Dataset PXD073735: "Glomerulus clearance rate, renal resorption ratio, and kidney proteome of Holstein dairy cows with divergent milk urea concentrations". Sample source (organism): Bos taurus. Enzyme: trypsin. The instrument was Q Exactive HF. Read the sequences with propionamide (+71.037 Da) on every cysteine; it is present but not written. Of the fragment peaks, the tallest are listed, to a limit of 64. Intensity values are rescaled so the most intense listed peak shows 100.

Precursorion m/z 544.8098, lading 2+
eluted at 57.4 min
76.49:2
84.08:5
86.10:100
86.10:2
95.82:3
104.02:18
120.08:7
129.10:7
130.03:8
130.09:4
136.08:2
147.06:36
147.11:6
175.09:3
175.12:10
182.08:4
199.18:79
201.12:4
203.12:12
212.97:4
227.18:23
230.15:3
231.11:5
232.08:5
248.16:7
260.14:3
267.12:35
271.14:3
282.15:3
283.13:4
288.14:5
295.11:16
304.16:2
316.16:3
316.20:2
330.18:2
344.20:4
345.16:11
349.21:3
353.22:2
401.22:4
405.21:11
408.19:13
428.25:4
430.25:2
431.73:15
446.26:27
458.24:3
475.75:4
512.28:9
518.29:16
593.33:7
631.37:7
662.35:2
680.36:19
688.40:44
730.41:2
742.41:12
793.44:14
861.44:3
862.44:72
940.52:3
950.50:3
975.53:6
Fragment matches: immonium L/I at 86.10; y_1 at 175.12; a_2 at 199.18; b_2 at 227.18; int(CG) at 232.08; int(LC-CO) at 260.14; int(LC) at 288.14; y_2 at 304.16; int(LCG) at 345.16; b_3 at 401.22; y_3 at 405.21; a_4 at 430.25; y_7²⁺ at 431.73; b_4 at 458.24; y_4 at 518.29; y_5 at 631.37; y_6 at 688.40; y_7 at 862.44; y_8 at 975.53
Possible sequences: {"LLCGLLTER": "secure, 99%"}
Chemical formula: C47H85N13O14S
Precursor error: -0.8 ppm
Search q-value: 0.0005
Precursor neutral mass: 1087.605 Da
Probable second peptide in the scan: M(+15.99)FLSFPTTK (2+), giving y_1 at 147.11; y_2 at 248.16; b_2 at 295.11; y_3 at 349.21; b_3 at 408.19; y_4 at 446.26; y_5 at 593.33; y_6 at 680.36; y_7 at 793.44